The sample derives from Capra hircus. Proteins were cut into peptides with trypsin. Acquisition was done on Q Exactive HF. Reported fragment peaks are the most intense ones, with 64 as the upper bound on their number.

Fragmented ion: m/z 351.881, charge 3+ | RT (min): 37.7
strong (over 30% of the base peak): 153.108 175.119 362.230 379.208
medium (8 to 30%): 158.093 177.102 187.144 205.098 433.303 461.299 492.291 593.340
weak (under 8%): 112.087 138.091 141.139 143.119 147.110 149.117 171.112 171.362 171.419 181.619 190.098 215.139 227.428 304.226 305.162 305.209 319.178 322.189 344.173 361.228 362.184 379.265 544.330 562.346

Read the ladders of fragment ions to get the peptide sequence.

A neutral mass of 1052.621 Da follows from the precursor at m/z 351.881 with charge 3+.

Reading the y ions from the C-terminus, with water plus a proton (19.018) as the start:
y1 175.119: +156.101 = R
y2 322.189: +147.070 = F
y3 379.208: +57.019 = G
y4 492.291: +113.083 = L/I
y5 593.340: +101.049 = T
Intact peptide (MH+) less the final y ion: 460.29 = tentatively R, or G + V, after taking off the terminal +304.21, order unknown

b ions in order from the N-terminus, measured from a proton (1.007):
b1 362.230: +361.223 = G with the terminal +304.21
b2 461.299: +99.069 = V
b3 562.346: +101.047 = T

The matched sequence, [+304.2054]-GVTLGFR, has a theoretical mass of 1052.629 Da. Telling L from I takes more than these masses.

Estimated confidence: almost certain, 99%
Marked peaks: [(112.087, "imm. R-NH3"), (143.119, "int(LG-CO)"), (158.093, "y1-NH3"), (171.112, "int(LG)"), (175.119, "y1"), (177.102, "int(GF-CO)"), (187.144, "int(TL-CO)"), (205.098, "int(GF)"), (215.139, "int(TL)"), (305.162, "y2-NH3"), (305.209, "intact tag"), (322.189, "y2"), (362.184, "y3-NH3"), (362.230, "b1"), (379.208, "y3"), (433.303, "a2"), (461.299, "b2"), (492.291, "y4"), (544.330, "b3-H2O"), (562.346, "b3"), (593.340, "y5")]